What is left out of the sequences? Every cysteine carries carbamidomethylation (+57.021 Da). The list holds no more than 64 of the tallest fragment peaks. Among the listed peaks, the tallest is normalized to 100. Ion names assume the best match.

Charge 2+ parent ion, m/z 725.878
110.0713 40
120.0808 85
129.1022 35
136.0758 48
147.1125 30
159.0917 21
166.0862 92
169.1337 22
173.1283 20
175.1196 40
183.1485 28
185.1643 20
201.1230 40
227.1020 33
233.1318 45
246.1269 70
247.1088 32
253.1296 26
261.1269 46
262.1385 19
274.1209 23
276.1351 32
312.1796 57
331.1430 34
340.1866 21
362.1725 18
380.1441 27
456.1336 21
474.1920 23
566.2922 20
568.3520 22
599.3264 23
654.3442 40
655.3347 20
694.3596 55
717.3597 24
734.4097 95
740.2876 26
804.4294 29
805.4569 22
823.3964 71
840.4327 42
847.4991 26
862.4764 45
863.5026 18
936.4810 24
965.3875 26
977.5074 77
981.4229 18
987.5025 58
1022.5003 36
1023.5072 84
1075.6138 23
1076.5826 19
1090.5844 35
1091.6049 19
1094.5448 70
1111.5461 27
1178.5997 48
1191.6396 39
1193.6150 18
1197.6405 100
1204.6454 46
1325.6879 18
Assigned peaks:
129.1022: y1-18
136.0758: immonium Y
147.1125: y1
247.1088: b2
262.1385: y2
717.3597: b6
734.4097: y6
847.4991: y7
1075.6138: y9
1204.6454: y10
Potential peptides:
1. VM(ox)EDLLPVYIDK 90%
PTMs: oxidation on M2 | Chemical formula: C66H107N13O21S | Calculated monoisotopic mass: 1449.7425 Da | Cleavages seen: 6 of 11 | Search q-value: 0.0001 | Neutral mass: 1449.741 Da | Order taken from the database: V1-M2, D4-L5, P7-I10

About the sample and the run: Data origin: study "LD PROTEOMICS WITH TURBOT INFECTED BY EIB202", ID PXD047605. Species of origin: Scophthalmus maximus. The sample: material: liver lipid droplets; time: 48 hours post-injection; treatment: PBS injection (control). Cleavage enzyme: trypsin. Data were collected with HCD fragmentation on Q Exactive HF.